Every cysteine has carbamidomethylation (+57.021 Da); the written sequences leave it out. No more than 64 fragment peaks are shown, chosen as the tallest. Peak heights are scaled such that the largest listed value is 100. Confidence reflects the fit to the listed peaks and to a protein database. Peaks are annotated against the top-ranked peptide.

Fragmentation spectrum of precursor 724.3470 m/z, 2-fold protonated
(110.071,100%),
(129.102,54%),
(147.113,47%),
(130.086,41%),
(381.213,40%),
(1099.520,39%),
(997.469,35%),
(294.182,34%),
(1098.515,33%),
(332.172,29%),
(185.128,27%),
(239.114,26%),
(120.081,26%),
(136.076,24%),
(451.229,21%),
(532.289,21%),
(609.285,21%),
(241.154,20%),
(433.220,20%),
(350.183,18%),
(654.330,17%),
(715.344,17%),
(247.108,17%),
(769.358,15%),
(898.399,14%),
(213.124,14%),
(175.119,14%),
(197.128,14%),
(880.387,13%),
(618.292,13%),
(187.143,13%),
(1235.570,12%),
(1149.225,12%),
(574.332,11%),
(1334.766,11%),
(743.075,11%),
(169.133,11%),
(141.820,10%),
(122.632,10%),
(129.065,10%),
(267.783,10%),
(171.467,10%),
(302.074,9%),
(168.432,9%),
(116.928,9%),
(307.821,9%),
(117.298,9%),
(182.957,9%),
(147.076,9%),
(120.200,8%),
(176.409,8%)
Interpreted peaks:
ion	m/z
y(1) +K	147.113
y(2) +F	294.182
y(3) +S	381.213
y(5) +CL	654.330
y(6) +D	769.358
y(7) +E	898.399
y(8) +V	997.469
y(9) +T	1098.515
y(10) +H	1235.570
y(10)^2+	618.292
b(2) +[+26.0157]-VS	213.124
b(3) +H	350.183
b(4) +T	451.229
y(1)-18	129.102
y(1)-17	130.086
y(7)-18	880.387
y(10)-18^2+	609.285
b(3)-18	332.172
b(4)-18	433.220
b(5)-18	532.289
a(2)	185.128
p-18^2+	715.344
HT internal	239.114
immonium H	110.071
immonium F	120.081
y(9) isotope	1099.520
Peptide call: [+26.0157]-VSHTVEDCLSFK - 90%
PTMs: an acetaldehyde adduct on the N-terminus; Explained intensity: 72%; Taxon: Bos taurus; Residues the ladder does not order: V1-S2, C8-L9

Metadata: The biological source of the sample is Homo sapiens. The sample: strain: TC-71; material: extracellular vesicles from cell culture medium; health: Ewing sarcoma; medium: IMDM with 10% vesicle-depleted fetal bovine serum; time: 24 h conditioning; extract: RIPA lysate, tryptic digest. The proteins were cleaved with trypsin. Data were collected on Q Exactive.